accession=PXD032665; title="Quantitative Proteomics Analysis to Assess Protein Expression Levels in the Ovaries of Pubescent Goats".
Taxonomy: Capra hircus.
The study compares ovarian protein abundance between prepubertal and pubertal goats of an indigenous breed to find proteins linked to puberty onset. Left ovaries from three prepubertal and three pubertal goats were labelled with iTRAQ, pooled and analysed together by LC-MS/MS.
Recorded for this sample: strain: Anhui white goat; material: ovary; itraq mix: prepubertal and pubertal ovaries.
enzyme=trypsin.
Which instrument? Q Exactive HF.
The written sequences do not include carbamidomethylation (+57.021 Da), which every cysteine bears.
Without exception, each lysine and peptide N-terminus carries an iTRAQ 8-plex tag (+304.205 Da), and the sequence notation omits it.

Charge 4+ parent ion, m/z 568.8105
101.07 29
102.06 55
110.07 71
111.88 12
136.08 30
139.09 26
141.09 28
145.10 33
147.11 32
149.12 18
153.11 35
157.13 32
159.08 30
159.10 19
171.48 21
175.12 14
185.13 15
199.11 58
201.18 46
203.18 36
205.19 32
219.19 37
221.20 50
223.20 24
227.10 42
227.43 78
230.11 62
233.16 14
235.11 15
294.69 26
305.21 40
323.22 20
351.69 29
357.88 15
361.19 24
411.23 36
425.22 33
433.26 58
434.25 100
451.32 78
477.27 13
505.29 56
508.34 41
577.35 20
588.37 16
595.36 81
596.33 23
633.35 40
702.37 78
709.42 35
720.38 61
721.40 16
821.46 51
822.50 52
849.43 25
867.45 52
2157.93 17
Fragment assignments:
mz,ion
451.32,y1 +K
508.34,y2 +G
595.36,y3 +S
821.46,y5 +PE
411.23,y5²⁺
434.25,b1 +E
505.29,b2 +A
633.35,b3 +Q
720.38,b4 +S
867.45,b5 +F
577.35,y3-H2O
702.37,b4-H2O
849.43,b5-H2O
101.07,Q immonium
102.06,E immonium
305.21,whole tag
Interpretation: EAQSFISAAIEPESGK
Confidence: 0.99
Also possible: none close
Mods: only the fixed ones | Calculated mass: 2271.2208 Da | Order taken from the database: I6-E11, P12-E13